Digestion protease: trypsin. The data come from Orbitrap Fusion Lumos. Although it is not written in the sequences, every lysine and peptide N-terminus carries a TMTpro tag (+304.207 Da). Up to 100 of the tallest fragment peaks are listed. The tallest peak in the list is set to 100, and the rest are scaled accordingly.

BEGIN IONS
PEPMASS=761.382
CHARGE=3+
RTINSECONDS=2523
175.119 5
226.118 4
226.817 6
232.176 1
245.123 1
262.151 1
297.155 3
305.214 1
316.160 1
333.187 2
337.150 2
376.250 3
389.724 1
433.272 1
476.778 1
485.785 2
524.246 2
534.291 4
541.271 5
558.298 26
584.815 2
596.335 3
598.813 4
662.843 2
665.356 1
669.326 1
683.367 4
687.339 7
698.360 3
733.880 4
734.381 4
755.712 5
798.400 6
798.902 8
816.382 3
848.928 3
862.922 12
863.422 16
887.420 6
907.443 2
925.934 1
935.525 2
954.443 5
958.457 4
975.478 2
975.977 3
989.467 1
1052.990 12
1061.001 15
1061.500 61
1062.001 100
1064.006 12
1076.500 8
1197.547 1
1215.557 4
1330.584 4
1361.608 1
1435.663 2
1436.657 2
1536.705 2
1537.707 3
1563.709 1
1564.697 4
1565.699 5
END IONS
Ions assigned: 175.12 (y1); 262.15 (y2); 333.19 (y3); 558.30 (y5); 687.34 (y6); 816.38 (y7); 887.42 (y8); 958.46 (y9); 1215.56 (y11); 1330.58 (y12); 376.25 (b1); 433.27 (b2); 596.34 (b3); 683.37 (b4); 476.78 (b6(2+)); 534.29 (b7(2+)); 598.81 (b8(2+)); 662.84 (b9(2+)); 698.36 (b10(2+)); 733.88 (b11(2+)); 798.40 (b12(2+)); 862.92 (b13(2+)); 975.48 (b15(2+)); 245.12 (y2-17); 316.16 (y3-17); 541.27 (y5-17); 669.33 (y6-18); 1197.55 (y11-18); 665.36 (b4-18); 935.53 (b6-17); 755.71 (parent-17(3+)); 297.16 (internal PQA); 305.21 (tag ion); 734.38 (b11(2+)+i); 798.90 (b12(2+)+i); 863.42 (b13(2+)+i); 975.98 (b15(2+)+i)
Best candidate: AGYSLRDEQAAEEPQASR 0.99
Modified residues: only the fixed ones; Chemical formula: C89[13C]7H153N27[15N]2O35; Calculated mass: 2281.1259 Da; Share of listed intensity explained: 38%; Precursor neutral mass: 2281.124 Da; Order not fixed by the main ion series: L5-R6, P14-Q15